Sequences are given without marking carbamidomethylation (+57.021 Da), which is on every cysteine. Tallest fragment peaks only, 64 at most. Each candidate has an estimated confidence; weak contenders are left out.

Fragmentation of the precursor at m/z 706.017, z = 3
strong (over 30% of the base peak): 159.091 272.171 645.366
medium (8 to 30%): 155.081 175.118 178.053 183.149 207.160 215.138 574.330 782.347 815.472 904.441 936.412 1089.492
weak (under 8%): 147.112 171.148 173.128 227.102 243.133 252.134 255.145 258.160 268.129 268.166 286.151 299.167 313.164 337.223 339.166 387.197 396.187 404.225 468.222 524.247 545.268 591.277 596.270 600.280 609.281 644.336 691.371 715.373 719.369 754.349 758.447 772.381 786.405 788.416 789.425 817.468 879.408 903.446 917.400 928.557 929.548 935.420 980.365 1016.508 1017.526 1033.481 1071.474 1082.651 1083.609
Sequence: IETDHWPGPPSLAAVGTDPR, probability 99%
PTMs: none
Chemical formula: C94H142N26O30
Calculated monoisotopic mass: 2115.0385 Da
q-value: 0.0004
Organism: Mus musculus
Fragment annotation:
ion	m/z
internal PG	155.081
immonium W	159.091
y1	175.118
a2	215.138
b2	243.133
internal PGP	252.134
y2-NH3	255.145
y2	272.171
internal GPPS	339.166
y3	387.197
y5	545.268
b5	596.270
b11-H2O(2+)	600.280
b11(2+)	609.281
y6	644.336
y7	715.373
a6	754.349
b6	782.347
y8	786.405
b7	879.408
b8	936.412
b9	1033.481

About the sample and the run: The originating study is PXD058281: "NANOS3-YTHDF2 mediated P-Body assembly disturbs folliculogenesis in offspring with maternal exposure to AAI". The sample derives from Mus musculus. Proteolysis was carried out with trypsin. How were the spectra acquired? On Q Exactive HF, using HCD.